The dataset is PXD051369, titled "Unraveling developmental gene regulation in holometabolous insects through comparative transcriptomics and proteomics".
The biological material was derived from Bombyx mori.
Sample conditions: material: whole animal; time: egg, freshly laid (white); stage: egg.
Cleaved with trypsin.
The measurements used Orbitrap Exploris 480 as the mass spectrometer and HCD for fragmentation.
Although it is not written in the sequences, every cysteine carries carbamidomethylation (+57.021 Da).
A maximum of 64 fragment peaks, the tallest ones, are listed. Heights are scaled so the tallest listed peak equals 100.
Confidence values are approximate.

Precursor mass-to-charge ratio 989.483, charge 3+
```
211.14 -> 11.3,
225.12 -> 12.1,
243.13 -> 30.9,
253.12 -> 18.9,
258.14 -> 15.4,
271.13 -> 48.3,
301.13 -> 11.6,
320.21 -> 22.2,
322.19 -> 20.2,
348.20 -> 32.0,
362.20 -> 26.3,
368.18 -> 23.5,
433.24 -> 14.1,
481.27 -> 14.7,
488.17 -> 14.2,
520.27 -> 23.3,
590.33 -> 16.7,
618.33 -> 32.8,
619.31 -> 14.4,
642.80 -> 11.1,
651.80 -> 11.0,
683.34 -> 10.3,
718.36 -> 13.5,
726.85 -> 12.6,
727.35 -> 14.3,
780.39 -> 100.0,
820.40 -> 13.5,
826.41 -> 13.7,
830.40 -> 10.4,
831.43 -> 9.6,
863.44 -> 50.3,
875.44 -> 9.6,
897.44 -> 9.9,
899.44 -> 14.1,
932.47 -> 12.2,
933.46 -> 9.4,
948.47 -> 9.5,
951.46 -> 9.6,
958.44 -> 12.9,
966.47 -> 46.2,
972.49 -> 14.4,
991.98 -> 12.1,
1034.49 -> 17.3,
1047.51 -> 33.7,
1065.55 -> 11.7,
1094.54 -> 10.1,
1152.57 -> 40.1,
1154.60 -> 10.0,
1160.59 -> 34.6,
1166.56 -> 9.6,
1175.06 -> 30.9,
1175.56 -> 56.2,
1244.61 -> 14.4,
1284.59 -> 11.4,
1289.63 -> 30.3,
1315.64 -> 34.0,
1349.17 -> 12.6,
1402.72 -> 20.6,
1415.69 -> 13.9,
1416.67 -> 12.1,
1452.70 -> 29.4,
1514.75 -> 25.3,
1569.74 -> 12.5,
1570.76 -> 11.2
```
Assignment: (ac)-VEPLHPDQDQTLVHYSVWPYSASQK, probability 85%; alternatively something else, probability 15%
Modified residues: acetylation on the N-terminus
Molecular formula: C135H196N34O42
Theoretical neutral mass: 2965.4246 Da
Share of listed intensity explained: 61%
Cleavages seen: 17 of 24
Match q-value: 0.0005
Measured neutral mass: 2965.427 Da
Residues whose order the peaks leave open: V1-E2, P6-D7, Q8-T11, S23-K25
Peak labels: 362.20 y3 | 433.24 y4 | 520.27 y5 | 683.34 y6 | 780.39 y7 | 966.47 y8 | 1152.57 y10 | 1315.64 y11 | 1452.70 y12 | 726.85 y12++ | 1175.06 y20++ | 899.44 y23+++ | 271.13 b2 | 368.18 b3 | 481.27 b4 | 618.33 b5 | 830.40 b7 | 651.80 b11++ | 1415.69 b12 | 1514.75 b13 | 826.41 b14++ | 951.46 b16++ | 258.14 y2-NH3 | 253.12 b2-H2O | 1284.59 b11-H2O | 642.80 b11-H2O++ | 243.13 a2 | 590.33 a5 | 211.14 internal PL | 348.20 internal PLH | 727.35 y12++ 13C | 1175.56 y20++ 13C